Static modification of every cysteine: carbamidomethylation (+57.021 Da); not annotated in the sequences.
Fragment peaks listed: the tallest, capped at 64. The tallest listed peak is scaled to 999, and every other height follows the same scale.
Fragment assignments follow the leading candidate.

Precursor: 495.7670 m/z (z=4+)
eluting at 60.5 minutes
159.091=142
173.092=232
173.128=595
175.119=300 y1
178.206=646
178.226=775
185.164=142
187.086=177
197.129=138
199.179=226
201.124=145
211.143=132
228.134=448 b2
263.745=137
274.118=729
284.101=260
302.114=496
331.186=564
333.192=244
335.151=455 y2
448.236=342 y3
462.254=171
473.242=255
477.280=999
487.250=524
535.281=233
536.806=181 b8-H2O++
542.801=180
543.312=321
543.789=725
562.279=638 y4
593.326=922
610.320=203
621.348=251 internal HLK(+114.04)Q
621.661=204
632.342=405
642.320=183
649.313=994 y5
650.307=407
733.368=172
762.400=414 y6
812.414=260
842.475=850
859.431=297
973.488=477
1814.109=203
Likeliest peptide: VQLQEHLK(+114.04)QLSNLCR
ID confidence: 0.99
Modified residues: a diglycine remnant of ubiquitin on K8 | Precursor error: +0.9 ppm | From protein: Metaxin-3 (MTX3, Q5HYI7) | Location: 217-231 | Order taken from the database: V1-Q2, L3-Q9

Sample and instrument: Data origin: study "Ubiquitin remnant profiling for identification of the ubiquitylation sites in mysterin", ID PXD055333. The sample was obtained from Homo sapiens. Sample details: strain: HEK293T; material: cells; genotype: mysterin RING finger mutant (H4014N) overexpression; extract: K-ε-GG ubiquitin remnant peptide enrichment. Digest: trypsin. The mass spectrometer used was Orbitrap Fusion Lumos, with HCD as the fragmentation method.